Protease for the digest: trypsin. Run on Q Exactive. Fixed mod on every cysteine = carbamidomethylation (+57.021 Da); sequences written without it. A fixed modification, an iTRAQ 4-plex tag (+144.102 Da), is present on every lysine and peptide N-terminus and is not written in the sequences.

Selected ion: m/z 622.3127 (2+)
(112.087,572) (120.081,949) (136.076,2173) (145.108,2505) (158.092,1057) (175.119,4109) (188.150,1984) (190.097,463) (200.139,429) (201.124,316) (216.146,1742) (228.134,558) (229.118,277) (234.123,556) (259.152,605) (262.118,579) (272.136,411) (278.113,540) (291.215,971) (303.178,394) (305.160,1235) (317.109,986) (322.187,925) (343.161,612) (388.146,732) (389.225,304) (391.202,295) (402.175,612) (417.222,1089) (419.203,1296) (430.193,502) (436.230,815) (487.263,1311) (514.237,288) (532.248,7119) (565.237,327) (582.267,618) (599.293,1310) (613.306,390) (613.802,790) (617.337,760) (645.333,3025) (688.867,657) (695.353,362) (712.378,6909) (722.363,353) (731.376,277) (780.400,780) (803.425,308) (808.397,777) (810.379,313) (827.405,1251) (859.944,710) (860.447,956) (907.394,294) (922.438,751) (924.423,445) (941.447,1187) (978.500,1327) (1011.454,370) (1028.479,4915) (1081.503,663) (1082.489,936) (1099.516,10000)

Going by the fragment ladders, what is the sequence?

Since the precursor at m/z 622.3127 has charge 2+, its neutral mass is 1242.611 Da.

y ladder (C-terminus first), start = water + proton (19.018):
y1 175.119: +156.101 = R
y2 322.187: +147.068 = F
y3 436.230: +114.043 = N
y4 599.293: +163.063 = Y
y5 712.378: +113.085 = L/I
y6 827.405: +115.027 = D
y7 941.447: +114.042 = N
y8 1028.479: +87.032 = S
Mass difference, last y ion to MH+: 215.14 = A with the terminal +144.10

Starting from a proton (1.007), the b series reads from the N-terminus:
b1 216.146: +215.139 = A with the terminal +144.10
b2 303.178: +87.032 = S
b3 417.222: +114.044 = N
b4 532.248: +115.026 = D
b5 645.333: +113.085 = L/I
b6 808.397: +163.064 = Y
b7 922.438: +114.041 = N
The last b ion falls 303.17 short of MH+ minus water, which corresponds to a gap (could be F + R, in either order)

Peptide matched to the spectrum: ASNDLYNFR, computed mass 1242.611 Da. The ladders do not distinguish L from I.

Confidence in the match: very strong, 99%
Assigned peaks: 112.087 imm. R-NH3; 120.081 imm. F; 136.076 imm. Y; 145.108 intact tag; 158.092 y1-NH3; 175.119 y1; 188.150 a1; 201.124 int DL-CO; 216.146 b1; 229.118 int DL; 234.123 int NF-CO; 262.118 int NF; 278.113 int YN; 303.178 b2; 305.160 y2-NH3; 317.109 int SND; 322.187 y2; 343.161 int NDL; 389.225 a3; 417.222 b3; 419.203 y3-NH3; 430.193 int SNDL; 436.230 y3; 514.237 b4-H2O; 532.248 b4; 582.267 y4-NH3; 599.293 y4; 613.306 prec-H2O++; 613.802 prec-NH3++; 617.337 a5; 645.333 b5; 695.353 y5-NH3; 712.378 y5; 780.400 a6; 808.397 b6; 810.379 y6-NH3; 827.405 y6; 922.438 b7; 924.423 y7-NH3; 941.447 y7; 1011.454 y8-NH3; 1028.479 y8